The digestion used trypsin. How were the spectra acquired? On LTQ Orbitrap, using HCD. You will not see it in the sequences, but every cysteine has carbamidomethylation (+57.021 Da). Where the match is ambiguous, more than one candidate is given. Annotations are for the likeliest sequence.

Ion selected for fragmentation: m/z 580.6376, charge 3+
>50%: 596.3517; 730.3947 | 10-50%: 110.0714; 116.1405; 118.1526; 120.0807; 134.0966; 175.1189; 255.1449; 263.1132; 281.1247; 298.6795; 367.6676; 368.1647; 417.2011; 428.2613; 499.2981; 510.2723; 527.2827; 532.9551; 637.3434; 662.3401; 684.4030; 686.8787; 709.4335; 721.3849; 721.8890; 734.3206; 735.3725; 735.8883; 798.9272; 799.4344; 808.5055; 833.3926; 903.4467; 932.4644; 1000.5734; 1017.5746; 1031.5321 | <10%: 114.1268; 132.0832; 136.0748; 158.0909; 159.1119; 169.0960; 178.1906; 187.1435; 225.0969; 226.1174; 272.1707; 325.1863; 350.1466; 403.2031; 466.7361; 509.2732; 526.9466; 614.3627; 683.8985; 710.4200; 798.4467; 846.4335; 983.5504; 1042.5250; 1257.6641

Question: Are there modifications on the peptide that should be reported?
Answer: Yes, specifically acetylation on the N-terminus.

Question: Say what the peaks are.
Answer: 175.1189 = y1 +R, 662.3401 = y5, 846.4335 = y7 +PS, 903.4467 = y8 +G, 637.3434 = y11++ +TLR, 686.8787 = y12++ +V, 730.3947 = y13++ +S, 798.9272 = y14++ +H, 532.9551 = y14+++, 281.1247 = b2 +(+42.01)-TH, 158.0909 = y1-NH3, 1042.5250 = y9-NH3, 721.3849 = y13-H2O++, 263.1132 = b2-H2O, 350.1466 = b3-H2O, 428.2613 = int(TLRG), 110.0714 = imm. H, 120.0807 = imm. F, 721.8890 = y13-H2O++ isotope, 799.4344 = y14++ isotope

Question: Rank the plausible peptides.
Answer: (+42.01)-THSVTLRGPSPWGFR, almost certain, 99%